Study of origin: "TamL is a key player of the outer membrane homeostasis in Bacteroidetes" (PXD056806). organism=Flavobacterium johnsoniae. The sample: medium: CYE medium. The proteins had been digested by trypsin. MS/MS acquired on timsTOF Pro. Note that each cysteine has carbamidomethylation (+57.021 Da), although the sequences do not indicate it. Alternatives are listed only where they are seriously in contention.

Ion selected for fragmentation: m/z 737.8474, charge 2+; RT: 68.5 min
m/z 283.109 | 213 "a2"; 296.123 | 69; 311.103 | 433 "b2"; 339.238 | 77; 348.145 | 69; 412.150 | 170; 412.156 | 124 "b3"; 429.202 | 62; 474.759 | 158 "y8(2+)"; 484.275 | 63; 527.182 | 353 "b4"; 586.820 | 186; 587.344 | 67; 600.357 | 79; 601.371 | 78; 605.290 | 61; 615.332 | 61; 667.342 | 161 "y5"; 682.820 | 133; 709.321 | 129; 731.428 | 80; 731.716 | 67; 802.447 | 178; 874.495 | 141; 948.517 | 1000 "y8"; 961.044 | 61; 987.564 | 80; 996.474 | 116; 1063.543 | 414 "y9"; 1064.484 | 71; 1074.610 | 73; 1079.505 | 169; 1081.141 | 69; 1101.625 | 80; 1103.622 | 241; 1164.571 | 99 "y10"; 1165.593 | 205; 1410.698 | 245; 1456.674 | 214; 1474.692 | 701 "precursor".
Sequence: M(+15.99)YTDPIADYLTR
Estimated probability: 90%
Runners-up: n/a
Molecular formula: C65H99N15O22S | Calculated mass: 1473.6810 Da | Precursor mass error: -0.5 ppm | Matched intensity: 52% | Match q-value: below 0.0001 | Protein: Small ribosomal subunit protein uS8 (rpsH, A5FN07) | Taxon: Flavobacterium johnsoniae | Observed mass: 1473.680 Da